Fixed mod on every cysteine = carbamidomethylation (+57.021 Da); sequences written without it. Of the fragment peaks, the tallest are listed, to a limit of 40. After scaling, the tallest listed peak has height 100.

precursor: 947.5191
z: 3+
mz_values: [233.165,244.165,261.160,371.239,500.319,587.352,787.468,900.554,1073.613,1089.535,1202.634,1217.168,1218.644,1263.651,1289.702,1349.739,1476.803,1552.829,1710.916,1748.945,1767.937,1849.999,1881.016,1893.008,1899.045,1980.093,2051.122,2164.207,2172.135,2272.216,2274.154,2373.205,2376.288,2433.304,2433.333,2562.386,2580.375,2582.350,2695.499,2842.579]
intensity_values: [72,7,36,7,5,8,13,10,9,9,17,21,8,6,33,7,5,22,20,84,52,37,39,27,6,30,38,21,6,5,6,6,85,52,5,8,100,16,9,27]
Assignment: FIFGPDLAVLGPHESFNVLSLSAGKPK (secure, 99%)
Calculated monoisotopic mass: 2839.5273 Da
Mass error: +2.9 ppm
Matched intensity: 65%
Residues whose order the peaks leave open: F1-I2, P5-D6, P12-H13, E14-V18, S20-L21, A23-K25, P26-K27
Fragment matches:
  244.165 y(2)
  500.319 y(5)
  587.352 y(6)
  787.468 y(8)
  900.554 y(9)
  1476.803 y(14)
  1710.916 y(16)
  1767.937 y(17)
  1881.016 y(18)
  1980.093 y(19)
  2051.122 y(20)
  2164.207 y(21)
  2376.288 y(23)
  2433.304 y(24)
  1217.168 y(24)²⁺
  2580.375 y(25)
  261.160 b(2)
  1073.613 b(10)
  2562.386 y(25)-H2O
  233.165 a(2)

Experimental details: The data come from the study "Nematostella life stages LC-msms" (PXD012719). In terms of species, the sample is from Nematostella vectensis. Protease: trypsin. These spectra were measured on Q Exactive. Peaks come from MaxQuant's processed lists, in which most multiply charged fragments are given as 1+.